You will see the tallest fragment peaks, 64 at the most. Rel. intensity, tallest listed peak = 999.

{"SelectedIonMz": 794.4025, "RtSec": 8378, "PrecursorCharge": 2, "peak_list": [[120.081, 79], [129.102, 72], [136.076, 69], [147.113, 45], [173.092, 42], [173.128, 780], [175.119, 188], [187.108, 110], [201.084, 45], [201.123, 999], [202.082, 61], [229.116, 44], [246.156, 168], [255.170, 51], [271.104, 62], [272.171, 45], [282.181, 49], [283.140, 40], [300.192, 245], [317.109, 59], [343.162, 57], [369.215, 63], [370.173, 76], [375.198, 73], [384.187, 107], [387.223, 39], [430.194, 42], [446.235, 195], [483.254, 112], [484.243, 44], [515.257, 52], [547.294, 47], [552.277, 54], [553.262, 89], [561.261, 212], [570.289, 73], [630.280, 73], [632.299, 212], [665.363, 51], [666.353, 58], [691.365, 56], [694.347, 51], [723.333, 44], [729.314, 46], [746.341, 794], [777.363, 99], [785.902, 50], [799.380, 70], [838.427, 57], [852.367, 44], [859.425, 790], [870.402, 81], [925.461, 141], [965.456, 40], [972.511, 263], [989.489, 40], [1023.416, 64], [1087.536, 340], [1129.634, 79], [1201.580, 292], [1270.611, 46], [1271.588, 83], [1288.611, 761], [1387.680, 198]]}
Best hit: SIVSNS[Formyl]IINADAEAR [90%]
Monoisotopic mass: 1586.7900 Da
Explained intensity: 78%
Cleavages seen: 13 of 14
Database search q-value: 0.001
Precursor neutral mass: 1586.790 Da
Residues the ladder does not order: S1-I2
Marked peaks: 173.128: a2 | 175.119: y1 | 187.108: int. VS | 201.123: b2 | 202.082: int. SN | 229.116: int. S[Formyl]I | 246.156: y2 | 282.181: b3-H2O | 300.192: b3 | 317.109: int. SNS[Formyl] | 343.162: int. NS[Formyl]I | 369.215: b4-H2O | 375.198: y3 | 387.223: b4 | 430.194: int. SNS[Formyl]I | 446.235: y4 | 483.254: b5-H2O | 484.243: b5-NH3 | 561.261: y5 | 632.299: y6 | 694.347: y13^2 | 729.314: y7-NH3 | 746.341: y7 | 859.425: y8 | 972.511: y9 | 1087.536: y10 | 1201.580: y11 | 1270.611: y12-H2O | 1271.588: y12-NH3 | 1288.611: y12 | 1387.680: y13

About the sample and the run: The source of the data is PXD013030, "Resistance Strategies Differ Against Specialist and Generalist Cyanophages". Conditions of this sample: organism: Synechococcus; treatment: uninfected. Proteolytic enzyme: trypsin. The measurements used Q Exactive as the mass spectrometer and HCD for fragmentation.